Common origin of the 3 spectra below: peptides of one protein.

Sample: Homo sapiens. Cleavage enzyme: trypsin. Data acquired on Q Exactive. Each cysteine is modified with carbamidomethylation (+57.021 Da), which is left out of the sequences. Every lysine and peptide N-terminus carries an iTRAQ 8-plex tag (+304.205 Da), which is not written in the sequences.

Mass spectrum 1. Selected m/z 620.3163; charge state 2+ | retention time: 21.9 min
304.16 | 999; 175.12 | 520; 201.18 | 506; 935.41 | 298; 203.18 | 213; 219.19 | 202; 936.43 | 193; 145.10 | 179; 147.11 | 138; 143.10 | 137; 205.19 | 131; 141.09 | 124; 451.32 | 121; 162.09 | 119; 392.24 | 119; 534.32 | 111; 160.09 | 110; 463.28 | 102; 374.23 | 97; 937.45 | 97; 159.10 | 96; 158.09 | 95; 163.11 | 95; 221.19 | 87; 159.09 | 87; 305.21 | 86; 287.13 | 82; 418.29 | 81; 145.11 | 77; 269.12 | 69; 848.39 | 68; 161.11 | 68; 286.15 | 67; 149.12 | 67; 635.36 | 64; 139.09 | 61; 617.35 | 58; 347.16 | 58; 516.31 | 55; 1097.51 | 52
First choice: SAATWDER
Confidence: almost certain
Other contenders: none
Interpreted peaks:
175.12 y1
304.16 y2
848.39 y7
392.24 b1
463.28 b2
534.32 b3
635.36 b4
158.09 y1-NH3
286.15 y2-H2O
287.13 y2-NH3
617.35 b4-H2O
159.09 imm(W)
305.21 intact tag

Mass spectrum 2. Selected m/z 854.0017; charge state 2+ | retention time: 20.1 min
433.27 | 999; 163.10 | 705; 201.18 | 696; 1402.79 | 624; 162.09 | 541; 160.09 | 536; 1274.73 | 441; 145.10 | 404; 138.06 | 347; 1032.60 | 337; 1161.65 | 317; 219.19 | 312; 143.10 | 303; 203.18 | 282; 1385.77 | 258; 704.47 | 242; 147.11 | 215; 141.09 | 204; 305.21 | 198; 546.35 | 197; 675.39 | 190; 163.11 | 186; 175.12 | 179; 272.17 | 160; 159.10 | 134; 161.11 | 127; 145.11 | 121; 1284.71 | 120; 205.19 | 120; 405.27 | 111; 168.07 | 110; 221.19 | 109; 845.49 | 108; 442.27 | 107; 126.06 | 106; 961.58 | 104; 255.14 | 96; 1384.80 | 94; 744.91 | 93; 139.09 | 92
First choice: QIEAQEKPR
Confidence: almost certain
Other contenders: none
Interpreted peaks:
175.12 y1
272.17 y2
704.47 y3
961.58 y5
1032.60 y6
1161.65 y7
1274.73 y8
433.27 b1
546.35 b2
675.39 b3
255.14 y2-NH3
405.27 a1
845.49 precursor-NH3++

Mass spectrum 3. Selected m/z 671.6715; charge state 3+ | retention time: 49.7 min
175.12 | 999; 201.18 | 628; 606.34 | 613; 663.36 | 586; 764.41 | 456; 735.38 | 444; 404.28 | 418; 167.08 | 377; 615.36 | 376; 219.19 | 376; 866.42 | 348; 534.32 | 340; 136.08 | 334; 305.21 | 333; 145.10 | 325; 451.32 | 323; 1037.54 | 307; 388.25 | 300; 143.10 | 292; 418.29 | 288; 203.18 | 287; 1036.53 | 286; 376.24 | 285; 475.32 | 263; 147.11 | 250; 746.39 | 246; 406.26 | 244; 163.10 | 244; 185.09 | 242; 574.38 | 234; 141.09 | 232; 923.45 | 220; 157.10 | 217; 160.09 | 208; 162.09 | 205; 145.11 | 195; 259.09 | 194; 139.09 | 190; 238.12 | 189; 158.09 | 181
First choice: TQETPSAQMEGFLNR
Confidence: almost certain
Other contenders: none
Interpreted peaks:
175.12 y1
606.34 y5
735.38 y6
866.42 y7
406.26 b1
534.32 b2
663.36 b3
764.41 b4
158.09 y1-NH3
746.39 b4-H2O
305.21 intact tag

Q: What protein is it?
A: Spectrin beta chain, non-erythrocytic 1 (SPTBN1, Q01082).